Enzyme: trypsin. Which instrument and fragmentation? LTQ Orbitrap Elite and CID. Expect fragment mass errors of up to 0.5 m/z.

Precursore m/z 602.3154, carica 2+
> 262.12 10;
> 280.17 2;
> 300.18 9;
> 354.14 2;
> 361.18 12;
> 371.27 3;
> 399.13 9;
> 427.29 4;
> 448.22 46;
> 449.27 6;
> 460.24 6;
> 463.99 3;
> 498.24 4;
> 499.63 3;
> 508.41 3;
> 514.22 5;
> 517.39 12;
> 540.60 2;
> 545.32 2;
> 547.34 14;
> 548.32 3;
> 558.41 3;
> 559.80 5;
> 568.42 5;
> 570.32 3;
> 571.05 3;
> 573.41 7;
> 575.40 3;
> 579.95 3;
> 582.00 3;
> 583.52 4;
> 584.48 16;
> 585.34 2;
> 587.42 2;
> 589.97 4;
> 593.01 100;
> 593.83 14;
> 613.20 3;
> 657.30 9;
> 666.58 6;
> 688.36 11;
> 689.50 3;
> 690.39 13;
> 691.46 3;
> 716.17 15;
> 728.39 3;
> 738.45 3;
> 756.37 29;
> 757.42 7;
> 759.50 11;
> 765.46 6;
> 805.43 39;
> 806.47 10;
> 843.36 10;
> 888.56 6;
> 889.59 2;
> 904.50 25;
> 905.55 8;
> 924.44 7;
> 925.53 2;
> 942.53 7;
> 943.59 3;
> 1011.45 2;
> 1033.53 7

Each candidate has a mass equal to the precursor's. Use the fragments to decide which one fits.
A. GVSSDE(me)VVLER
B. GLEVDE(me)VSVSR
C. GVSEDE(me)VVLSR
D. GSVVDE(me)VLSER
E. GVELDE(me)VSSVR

The answer is B.

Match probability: 90%
Peak assignments: y2 = 262.12, b3 = 300.18, y3 = 361.18, a4 = 371.27, b4 = 399.13, y4 = 448.22, y4 isotope = 449.27, b5 = 514.22, y9++ = 517.39, y5 = 547.34, y5 isotope = 548.32, prec-H2O++ = 593.01, b6 = 657.30, y6 = 690.39, y6 isotope = 691.46, a7 = 728.39, b7-H2O = 738.45, b7 = 756.37, b7 isotope = 757.42, y7 = 805.43, y7 isotope = 806.47, b8 = 843.36, y8 = 904.50, y8 isotope = 905.55, b9-H2O = 924.44, b9-H2O isotope = 925.53, b9 = 942.53, b9 isotope = 943.59, b10-H2O = 1011.45, y9 = 1033.53